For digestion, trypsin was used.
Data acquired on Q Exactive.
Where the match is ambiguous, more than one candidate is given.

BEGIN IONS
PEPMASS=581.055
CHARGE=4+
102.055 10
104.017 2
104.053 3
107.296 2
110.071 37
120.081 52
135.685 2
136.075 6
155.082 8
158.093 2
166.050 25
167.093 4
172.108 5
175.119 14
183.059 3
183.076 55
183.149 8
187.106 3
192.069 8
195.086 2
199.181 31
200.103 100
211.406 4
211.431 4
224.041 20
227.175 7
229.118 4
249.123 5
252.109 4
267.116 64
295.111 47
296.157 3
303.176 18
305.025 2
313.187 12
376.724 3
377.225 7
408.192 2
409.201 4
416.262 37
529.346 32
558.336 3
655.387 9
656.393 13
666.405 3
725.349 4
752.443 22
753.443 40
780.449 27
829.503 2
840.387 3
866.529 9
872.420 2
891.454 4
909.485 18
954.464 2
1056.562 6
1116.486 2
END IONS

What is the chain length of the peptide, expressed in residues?
Length: 21 residues.

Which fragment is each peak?
175.119 y1 +R | 303.176 y3 +GA | 416.262 y4 +L | 529.346 y5 +I | 666.405 y6 +H | 780.449 y8 +GG | 909.485 y9 +E | 1056.562 y10 +F | 200.103 b2 +AQ | 313.187 b3 +L | 158.093 y1-NH3 | 183.076 b2-NH3 | 296.157 b3-NH3 | 172.108 a2 | 167.093 GH-CO internal | 195.086 GH internal | 199.181 LI-CO internal | 227.175 LI internal | 229.118 ID internal | 252.109 GGH internal | 102.055 immonium E | 110.071 immonium H | 120.081 immonium F

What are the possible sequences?
AQLIDVREPNEFEGGHILGAR (99%)

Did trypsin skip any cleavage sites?
The chain stayed uncut after R7, which makes 1.

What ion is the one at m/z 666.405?
m/z 666.405 is labelled y6, which refers to the last 6 residues (HILGAR), charge 1+.